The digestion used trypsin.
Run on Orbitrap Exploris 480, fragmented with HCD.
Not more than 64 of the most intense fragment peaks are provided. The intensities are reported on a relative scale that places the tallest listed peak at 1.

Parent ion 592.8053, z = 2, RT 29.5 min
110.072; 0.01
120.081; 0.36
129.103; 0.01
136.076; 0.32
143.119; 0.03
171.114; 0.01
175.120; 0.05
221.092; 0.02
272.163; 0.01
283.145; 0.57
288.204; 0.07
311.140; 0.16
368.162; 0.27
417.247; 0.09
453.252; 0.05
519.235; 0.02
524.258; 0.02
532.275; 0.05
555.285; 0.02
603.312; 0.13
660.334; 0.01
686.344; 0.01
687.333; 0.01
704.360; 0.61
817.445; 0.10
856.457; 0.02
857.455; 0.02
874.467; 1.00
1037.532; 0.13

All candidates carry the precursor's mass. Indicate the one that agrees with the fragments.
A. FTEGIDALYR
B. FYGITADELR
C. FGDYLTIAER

It's B: FYGITADELR.

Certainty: 99%
Annotated peaks: 120.081 (immonium F), 136.076 (immonium Y), 143.119 (GI-CO internal), 171.114 (GI internal), 175.120 (y1), 221.092 (YG internal), 272.163 (GIT internal), 283.145 (a2), 288.204 (y2), 311.140 (b2), 368.162 (b3), 417.247 (y3), 532.275 (y4), 603.312 (y5), 686.344 (y6-H2O), 687.333 (y6-NH3), 704.360 (y6), 817.445 (y7), 856.457 (y8-H2O), 857.455 (y8-H2O isotope), 874.467 (y8), 1037.532 (y9)